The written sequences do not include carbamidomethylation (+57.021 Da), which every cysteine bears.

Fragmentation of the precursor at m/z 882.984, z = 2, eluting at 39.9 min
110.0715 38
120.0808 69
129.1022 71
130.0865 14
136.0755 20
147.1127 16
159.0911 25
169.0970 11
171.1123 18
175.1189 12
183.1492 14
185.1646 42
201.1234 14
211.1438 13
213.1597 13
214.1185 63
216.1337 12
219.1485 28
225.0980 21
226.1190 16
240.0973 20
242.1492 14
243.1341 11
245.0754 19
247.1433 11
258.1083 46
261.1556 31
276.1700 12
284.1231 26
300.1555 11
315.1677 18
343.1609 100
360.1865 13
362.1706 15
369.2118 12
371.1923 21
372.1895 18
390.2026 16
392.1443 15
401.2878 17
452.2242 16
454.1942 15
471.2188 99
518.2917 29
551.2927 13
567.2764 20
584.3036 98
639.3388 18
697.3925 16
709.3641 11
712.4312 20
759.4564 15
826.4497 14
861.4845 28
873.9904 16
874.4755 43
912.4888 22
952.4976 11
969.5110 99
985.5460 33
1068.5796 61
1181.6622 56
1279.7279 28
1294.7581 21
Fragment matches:
ion	m/z
b3	343.1609
y9	969.5110
b4	471.2188
b5	584.3036
y1-H2O	129.1022
b2	214.1185
y10	1068.5796
y11	1181.6622
int EQ	258.1083
parent-NH3++	874.4755
int LV-CO	185.1646
immonium H	110.0715
y2	261.1556
y4	518.2917
y8	912.4888
int SH	225.0980
y12	1294.7581
int LEQ	371.1923
int EQ-H2O	240.0973
b5-NH3	567.2764
y3-H2O	372.1895
a3	315.1677
y3	390.2026
b6	697.3925
y1	147.1127
b4-NH3	454.1942
int QL	242.1492
y1-NH3	130.0865
int LV	213.1597
int LE	243.1341
ID: (carb)-GLEQLLVGGSHLKENK
Assignment confidence: 0.99
Elemental formula: C76H129N23O25; Calculated mass: 1763.9530 Da; Bonds covered: 11 of 15; Measured neutral mass: 1763.953 Da; Stretches of unproven order: G1-L2, G9-L12

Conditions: The sample under study is from Homo sapiens. Urine ultrafiltration separating proteins (retentate, digested) from endogenous peptides (filtrate); each fractionated into pooled fractions (3-5, 6, 7-9); LC-MS/MS on Q Exactive, duplicate injections. Sample details: material: urine; clinical group: healthy; extract: protein fraction (ultrafiltration retentate, digested); fraction: fraction 6; method: LC-MS/MS, Q Exactive. These are HCD spectra.